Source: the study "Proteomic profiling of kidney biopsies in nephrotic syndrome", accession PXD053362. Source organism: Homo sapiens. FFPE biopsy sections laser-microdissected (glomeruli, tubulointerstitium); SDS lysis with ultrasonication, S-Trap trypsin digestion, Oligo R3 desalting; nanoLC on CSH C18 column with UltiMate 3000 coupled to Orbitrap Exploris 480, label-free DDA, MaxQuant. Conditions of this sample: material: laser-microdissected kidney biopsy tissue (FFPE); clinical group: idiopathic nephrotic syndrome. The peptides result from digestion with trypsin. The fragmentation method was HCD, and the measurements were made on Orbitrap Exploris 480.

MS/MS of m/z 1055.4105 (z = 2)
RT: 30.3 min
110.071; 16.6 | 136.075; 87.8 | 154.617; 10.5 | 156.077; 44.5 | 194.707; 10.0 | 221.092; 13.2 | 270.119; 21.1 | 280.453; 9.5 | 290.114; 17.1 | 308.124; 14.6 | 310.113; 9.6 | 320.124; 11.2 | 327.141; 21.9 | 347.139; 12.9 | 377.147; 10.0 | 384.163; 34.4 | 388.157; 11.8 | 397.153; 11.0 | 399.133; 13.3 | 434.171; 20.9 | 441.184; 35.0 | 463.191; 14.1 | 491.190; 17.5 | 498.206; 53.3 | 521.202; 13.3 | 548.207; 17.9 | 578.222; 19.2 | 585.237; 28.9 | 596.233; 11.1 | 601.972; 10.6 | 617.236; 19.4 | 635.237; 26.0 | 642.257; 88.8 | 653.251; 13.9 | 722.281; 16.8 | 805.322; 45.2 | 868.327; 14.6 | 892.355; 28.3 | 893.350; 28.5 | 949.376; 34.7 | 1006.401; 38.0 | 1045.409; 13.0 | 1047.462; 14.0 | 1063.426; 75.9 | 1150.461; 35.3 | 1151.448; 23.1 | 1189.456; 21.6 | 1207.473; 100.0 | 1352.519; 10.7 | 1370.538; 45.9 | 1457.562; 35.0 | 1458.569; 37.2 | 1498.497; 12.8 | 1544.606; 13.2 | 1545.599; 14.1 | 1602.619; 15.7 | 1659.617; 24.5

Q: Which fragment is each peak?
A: 1207.473 (y16), 642.257 (y9), 136.075 (immonium Y), 1063.426 (y14), 498.206 (y7), 1370.538 (y17), 805.322 (y10), 156.077 (y1), 1006.401 (y13), 1458.569 (y18 isotope), 1150.461 (y15), 441.184 (y6), 1457.562 (y18), 949.376 (y12), 384.163 (y5), 585.237 (y8), 892.355 (y11), 635.237 (b8-H2O), 327.141 (y4), 1189.456 (y16-H2O), 270.119 (y3), 434.171 (b5-H2O), 548.207 (b7-H2O), 491.190 (b6-H2O), 290.114 (b3-H2O), 722.281 (b9-H2O), 110.071 (immonium H), 308.124 (b3), 1545.599 (y19 isotope), 653.251 (b8), 1544.606 (y19), 221.092 (YG internal), 1045.409 (y14-H2O), 347.139 (b4-H2O), 1352.519 (y17-H2O)

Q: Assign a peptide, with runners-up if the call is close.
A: GSYGSGGSSYGSGGGSYGSGGGGGGH, probability 98%